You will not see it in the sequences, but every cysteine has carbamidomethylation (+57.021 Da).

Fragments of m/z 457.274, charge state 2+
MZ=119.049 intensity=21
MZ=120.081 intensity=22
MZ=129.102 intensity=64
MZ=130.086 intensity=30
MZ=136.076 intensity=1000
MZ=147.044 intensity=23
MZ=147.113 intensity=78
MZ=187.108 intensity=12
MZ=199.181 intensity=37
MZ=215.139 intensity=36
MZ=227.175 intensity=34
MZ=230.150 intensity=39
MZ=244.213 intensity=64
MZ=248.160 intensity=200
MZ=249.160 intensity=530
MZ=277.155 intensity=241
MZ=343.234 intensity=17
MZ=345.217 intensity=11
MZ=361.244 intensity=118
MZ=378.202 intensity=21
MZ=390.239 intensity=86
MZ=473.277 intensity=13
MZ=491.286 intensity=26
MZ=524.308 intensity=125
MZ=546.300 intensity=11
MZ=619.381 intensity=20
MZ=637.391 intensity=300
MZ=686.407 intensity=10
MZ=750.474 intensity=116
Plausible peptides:
* YLLYLTK (prob. 99%)
Modifications: none
Calculated monoisotopic mass: 912.5321 Da
Intensity explained: 94%
Bond coverage: 6 of 6
Protein match: UDP-glucose:glycoprotein glucosyltransferase, putative (EHI_015280, C4M0W6)
Species: Entamoeba histolytica
Order taken from the database: none
Ions assigned:
MZ=119.049 intensity=21 ann=unassigned
MZ=120.081 intensity=22 ann=unassigned
MZ=129.102 intensity=64 ann=y1-H2O
MZ=130.086 intensity=30 ann=y1-NH3
MZ=136.076 intensity=1000 ann=imm(Y)
MZ=147.044 intensity=23 ann=unassigned
MZ=147.113 intensity=78 ann=y1
MZ=187.108 intensity=12 ann=unassigned
MZ=199.181 intensity=37 ann=internal LL-CO
MZ=215.139 intensity=36 ann=internal LT
MZ=227.175 intensity=34 ann=internal LL
MZ=230.150 intensity=39 ann=y2-H2O
MZ=244.213 intensity=64 ann=unassigned
MZ=248.160 intensity=200 ann=y2
MZ=249.160 intensity=530 ann=a2
MZ=277.155 intensity=241 ann=b2
MZ=343.234 intensity=17 ann=y3-H2O
MZ=345.217 intensity=11 ann=unassigned
MZ=361.244 intensity=118 ann=y3
MZ=378.202 intensity=21 ann=internal YLT
MZ=390.239 intensity=86 ann=b3
MZ=473.277 intensity=13 ann=unassigned
MZ=491.286 intensity=26 ann=internal LYLT
MZ=524.308 intensity=125 ann=y4
MZ=546.300 intensity=11 ann=unassigned
MZ=619.381 intensity=20 ann=y5-H2O
MZ=637.391 intensity=300 ann=y5
MZ=686.407 intensity=10 ann=unassigned
MZ=750.474 intensity=116 ann=y6

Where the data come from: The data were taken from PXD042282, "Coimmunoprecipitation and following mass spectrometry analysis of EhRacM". The sample was taken from Entamoeba histolytica HM-1:IMSS. Recorded for this sample: strain: HM-1:IMSS; material: trophozoites; genotype: HA-EhRacM overexpression; treatment: DSP crosslinking; medium: BIS medium; extract: anti-HA co-immunoprecipitation eluate. Digested with trypsin. Instrument of acquisition: Orbitrap Fusion Lumos.